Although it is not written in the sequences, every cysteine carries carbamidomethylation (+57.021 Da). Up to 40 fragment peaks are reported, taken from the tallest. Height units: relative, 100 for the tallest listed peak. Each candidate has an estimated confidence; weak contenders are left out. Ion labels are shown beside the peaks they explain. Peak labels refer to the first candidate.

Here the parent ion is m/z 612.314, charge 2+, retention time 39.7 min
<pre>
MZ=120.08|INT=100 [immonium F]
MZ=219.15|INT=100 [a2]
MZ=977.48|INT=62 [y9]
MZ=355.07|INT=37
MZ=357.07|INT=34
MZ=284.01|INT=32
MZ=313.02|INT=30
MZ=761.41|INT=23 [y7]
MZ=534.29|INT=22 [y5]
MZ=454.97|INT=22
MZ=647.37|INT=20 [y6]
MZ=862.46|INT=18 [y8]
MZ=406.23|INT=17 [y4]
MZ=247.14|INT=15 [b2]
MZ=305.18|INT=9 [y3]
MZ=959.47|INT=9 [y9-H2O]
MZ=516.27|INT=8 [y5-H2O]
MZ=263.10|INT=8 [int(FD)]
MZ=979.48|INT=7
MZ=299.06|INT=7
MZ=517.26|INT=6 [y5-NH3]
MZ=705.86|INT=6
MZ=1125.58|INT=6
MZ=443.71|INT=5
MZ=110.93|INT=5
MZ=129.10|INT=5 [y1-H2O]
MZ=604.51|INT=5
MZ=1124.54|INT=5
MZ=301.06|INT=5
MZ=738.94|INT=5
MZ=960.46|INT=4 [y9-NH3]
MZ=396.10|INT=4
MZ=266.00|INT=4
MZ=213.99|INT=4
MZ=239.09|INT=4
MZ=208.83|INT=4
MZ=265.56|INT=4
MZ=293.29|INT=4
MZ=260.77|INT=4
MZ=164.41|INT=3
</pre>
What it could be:
1. VFDTNIQTSAK: 99%
Mods: none
Elemental formula: C53H86N14O19
Monoisotopic mass: 1222.6194 Da
Backbone bonds with an ion: 7 of 10
Protein: Peptidyl-prolyl cis-trans isomerase FKBP3 (FKBP3, Q00688)
Measured neutral mass: 1222.613 Da

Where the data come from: The biological material was derived from Homo sapiens. These are HCD spectra.